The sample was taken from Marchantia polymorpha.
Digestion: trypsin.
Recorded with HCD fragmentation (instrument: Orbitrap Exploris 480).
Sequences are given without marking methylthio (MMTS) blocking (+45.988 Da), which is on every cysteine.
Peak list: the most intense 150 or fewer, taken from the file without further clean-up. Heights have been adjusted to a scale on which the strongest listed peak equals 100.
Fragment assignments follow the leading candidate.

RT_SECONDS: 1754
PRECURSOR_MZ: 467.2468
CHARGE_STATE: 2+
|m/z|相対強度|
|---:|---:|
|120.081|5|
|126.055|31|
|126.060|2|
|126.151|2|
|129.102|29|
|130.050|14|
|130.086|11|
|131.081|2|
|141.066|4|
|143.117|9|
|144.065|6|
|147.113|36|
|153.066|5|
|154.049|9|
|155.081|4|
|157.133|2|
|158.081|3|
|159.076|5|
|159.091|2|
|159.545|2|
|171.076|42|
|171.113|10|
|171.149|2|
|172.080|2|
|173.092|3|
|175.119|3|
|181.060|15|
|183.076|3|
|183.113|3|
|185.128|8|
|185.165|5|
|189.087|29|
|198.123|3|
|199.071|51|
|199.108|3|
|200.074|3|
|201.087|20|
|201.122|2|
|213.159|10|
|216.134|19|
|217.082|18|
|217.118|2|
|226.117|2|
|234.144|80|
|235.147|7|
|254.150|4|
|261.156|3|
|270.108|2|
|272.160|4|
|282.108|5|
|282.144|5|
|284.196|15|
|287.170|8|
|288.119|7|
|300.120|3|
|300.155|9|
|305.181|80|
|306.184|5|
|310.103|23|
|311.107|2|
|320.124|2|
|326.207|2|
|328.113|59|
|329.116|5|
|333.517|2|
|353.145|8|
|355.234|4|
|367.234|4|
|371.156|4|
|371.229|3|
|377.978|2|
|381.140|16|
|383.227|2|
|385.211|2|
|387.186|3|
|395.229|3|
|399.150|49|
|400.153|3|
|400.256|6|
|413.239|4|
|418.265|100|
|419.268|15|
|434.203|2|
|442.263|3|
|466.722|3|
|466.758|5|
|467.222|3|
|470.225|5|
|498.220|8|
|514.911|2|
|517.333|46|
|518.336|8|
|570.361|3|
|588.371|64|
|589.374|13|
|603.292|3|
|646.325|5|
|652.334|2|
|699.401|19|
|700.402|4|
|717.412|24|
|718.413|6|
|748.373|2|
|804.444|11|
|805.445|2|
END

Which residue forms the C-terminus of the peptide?
Lysine [K].

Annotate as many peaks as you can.
ion	m/z
y4	418.265
y3	305.181
y2	234.144
y6	588.371
b3-18	328.113
b2-18	199.071
b4-18	399.150
y5	517.333
y1	147.113
a2	189.087
y1-18	129.102
y7	717.412
EA internal	201.087
y2-18	216.134
y7-18	699.401
b2	217.082
AVL internal	284.196
y4+i	419.268
y6+i	589.374
y1-17	130.086
y8	804.444
AV internal	171.113
VL internal	213.159
AV-28 internal	143.117
EAV internal	300.155
b5-18	498.220
y3-18	287.170
LA internal	185.128
y5+i	518.336
SEA internal	288.119
y2+i	235.147
y7+i	718.413
y4-18	400.256
AS internal	159.076
y3+i	306.184
b3-18+i	329.116
VL-28 internal	185.165
EAV-18 internal	282.144
LAS-18 internal	254.150
EAVL internal	413.239
y7-18+i	700.402
LAS internal	272.160
AVLA internal	355.234
AS-18 internal	141.066
EA-28 internal	173.092
y6-18	570.361
VLAS internal	371.229
b2-18+i	200.074
b4-18+i	400.153
EA-18 internal	183.076
SEAV internal	387.186
SEA-18 internal	270.108
AS-28 internal	131.081
y8+i	805.445
y4-17^2	201.122
LA-28 internal	157.133
y2-17	217.118

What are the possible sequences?
* ESEAVLASK, confident

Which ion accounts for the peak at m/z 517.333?
The peak at m/z 517.333 belongs to y5, i.e. the last 5 residues (VLASK), charge 1+.

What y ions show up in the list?
y1, y2, y3, y4, y5, y6, y7 and y8.

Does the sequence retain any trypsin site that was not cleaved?
Missed cleavages: none.

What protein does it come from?
Nuclear pore complex protein NUP1 (Mp_3g05990, A0AAF6AXW0), residues 653 to 661 (shared; other genes: 1).